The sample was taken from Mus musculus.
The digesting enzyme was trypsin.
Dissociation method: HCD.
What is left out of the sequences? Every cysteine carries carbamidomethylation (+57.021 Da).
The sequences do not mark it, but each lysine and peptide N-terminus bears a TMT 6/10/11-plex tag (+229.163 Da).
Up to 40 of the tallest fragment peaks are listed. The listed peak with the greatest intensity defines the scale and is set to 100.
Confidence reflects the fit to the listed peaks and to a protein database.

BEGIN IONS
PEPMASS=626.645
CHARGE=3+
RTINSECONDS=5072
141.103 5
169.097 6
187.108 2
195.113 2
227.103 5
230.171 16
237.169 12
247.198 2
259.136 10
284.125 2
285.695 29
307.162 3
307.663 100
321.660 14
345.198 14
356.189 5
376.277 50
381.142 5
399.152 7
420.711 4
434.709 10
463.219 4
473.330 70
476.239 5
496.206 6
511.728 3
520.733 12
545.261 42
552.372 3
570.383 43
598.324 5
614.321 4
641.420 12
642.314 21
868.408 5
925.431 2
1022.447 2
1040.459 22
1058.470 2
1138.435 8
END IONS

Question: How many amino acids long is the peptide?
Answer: The peptide has 13 residues.

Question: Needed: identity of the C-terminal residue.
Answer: Lysine (K)

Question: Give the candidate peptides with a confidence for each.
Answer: DMS(+79.97)PPEGDVAPPK (firm)

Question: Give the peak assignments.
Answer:
int(AP-CO) 141.103
int(AP) 169.097
int(PP) 195.113
int(PE) 227.103
cleaved tag 230.171
y_2++ 237.169
int(PEG) 284.125
y_3++ 285.695
b_1 345.198
y_1 376.277
int(PEGD) 399.152
y_2 473.330
b_2 476.239
int(PPEGD) 496.206
b_3-H3PO4 545.261
y_3-H2O 552.372
y_3 570.383
y_4 641.420
b_4-H3PO4 642.314
b_6-H3PO4 868.408
b_7-H3PO4 925.431
b_8-H3PO4 1040.459
b_8 1138.435

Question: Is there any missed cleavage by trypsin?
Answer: No missed cleavages.

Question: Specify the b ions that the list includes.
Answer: b1, b2 and b8.

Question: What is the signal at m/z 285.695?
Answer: The ion at m/z 285.695 is y_3++, corresponding to the last 3 residues (PPK), charge 2+.

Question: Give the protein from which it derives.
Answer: Capping protein inhibiting regulator of actin like (Cracdl, E9Q3M9), residues 505 to 517.